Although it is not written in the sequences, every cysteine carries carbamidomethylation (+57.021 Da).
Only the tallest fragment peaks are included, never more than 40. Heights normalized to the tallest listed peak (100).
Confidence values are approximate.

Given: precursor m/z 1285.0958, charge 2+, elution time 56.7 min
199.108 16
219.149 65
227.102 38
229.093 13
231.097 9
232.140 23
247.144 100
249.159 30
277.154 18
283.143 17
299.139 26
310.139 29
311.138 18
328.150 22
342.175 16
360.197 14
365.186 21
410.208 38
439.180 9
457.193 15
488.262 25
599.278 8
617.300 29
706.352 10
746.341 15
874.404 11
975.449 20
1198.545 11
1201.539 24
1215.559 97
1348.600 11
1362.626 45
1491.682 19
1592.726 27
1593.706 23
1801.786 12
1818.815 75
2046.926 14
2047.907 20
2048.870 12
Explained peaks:
- y2, 232.140
- y3, 360.197
- y4, 488.262
- y5, 617.300
- y6, 746.341
- y7, 874.404
- y8, 975.449
- y10, 1215.559
- y11, 1362.626
- y12, 1491.682
- y13, 1592.726
- y15, 1818.815
- y18, 2046.926
- b2, 247.144
- b3, 410.208
- y10-NH3, 1198.545
- y15-NH3, 1801.786
- a2, 219.149
- internal PE-CO, 199.108
- internal PE, 227.102
- internal GGN, 229.093
- internal ET, 231.097
- internal YL-CO, 249.159
- internal YL, 277.154
- internal FY-CO, 283.143
- internal PET-H2O, 310.139
- internal FY, 311.138
- internal PET, 328.150
- internal LGGN, 342.175
- internal PETE, 457.193
Best hit: VFYLGGNPETEFPE[Methyl]TQEEQQGR
Probability: 90%
Other possibilities: -
Modifications: methylation on E14
Elemental formula: C113H165N29O40
Intensity explained: 84%
Bond coverage: 15 of 21
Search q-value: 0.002
Residues the ladder does not order: V1-F2, G5-N7, P8-E9, P13-E14, G21-R22

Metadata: Protease: trypsin. Frag. method: HCD.